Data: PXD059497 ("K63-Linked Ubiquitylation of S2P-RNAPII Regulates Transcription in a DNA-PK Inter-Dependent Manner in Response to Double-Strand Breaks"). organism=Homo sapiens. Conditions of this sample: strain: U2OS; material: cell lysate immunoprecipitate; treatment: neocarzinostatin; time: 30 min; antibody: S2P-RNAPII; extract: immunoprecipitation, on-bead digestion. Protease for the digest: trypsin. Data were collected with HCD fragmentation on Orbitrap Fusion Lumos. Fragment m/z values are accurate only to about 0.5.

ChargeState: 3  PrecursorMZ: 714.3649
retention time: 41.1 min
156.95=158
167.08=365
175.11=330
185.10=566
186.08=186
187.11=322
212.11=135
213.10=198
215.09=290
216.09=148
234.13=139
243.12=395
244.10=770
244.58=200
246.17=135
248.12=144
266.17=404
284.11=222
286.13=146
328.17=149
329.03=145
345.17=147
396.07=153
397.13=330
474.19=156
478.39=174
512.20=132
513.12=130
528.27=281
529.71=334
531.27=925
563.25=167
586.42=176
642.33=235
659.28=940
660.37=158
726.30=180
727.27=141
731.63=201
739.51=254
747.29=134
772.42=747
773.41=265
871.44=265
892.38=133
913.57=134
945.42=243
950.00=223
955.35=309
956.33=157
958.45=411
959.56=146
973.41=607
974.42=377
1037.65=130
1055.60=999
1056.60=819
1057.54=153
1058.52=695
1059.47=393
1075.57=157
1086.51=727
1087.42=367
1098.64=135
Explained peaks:
175.11,y1 +R
246.17,y2 +A
345.17,y3 +V
474.19,y4 +E
531.27,y5 +G
266.17,y5++
659.28,y6 +Q
772.42,y7 +L
871.44,y8 +V
958.45,y9 +S
1055.60,y10 +P
528.27,y10++
892.38,y16++
950.00,y17++ +D
243.12,b2 +LE
973.41,b8
1086.51,b9 +I
328.17,y3-NH3
642.33,y6-NH3
955.35,b8-H2O
215.09,a2
945.42,a8
660.37,y6 M+1
773.41,y7 M+1
956.33,b8-H2O M+1
959.56,y9 M+1
974.42,b8 M+1
1056.60,y10 M+1
1087.42,b9 M+1
Top candidate: LEDDERQSIPSVLQGEVAR
Probability correct: 0.99
Modified residues: none
Mass error: -1.5 ppm
Bond coverage: 13 of 18
From protein: Mediator of RNA polymerase II transcription subunit 15 (MED15, Q96RN5)
Position in protein: 666-684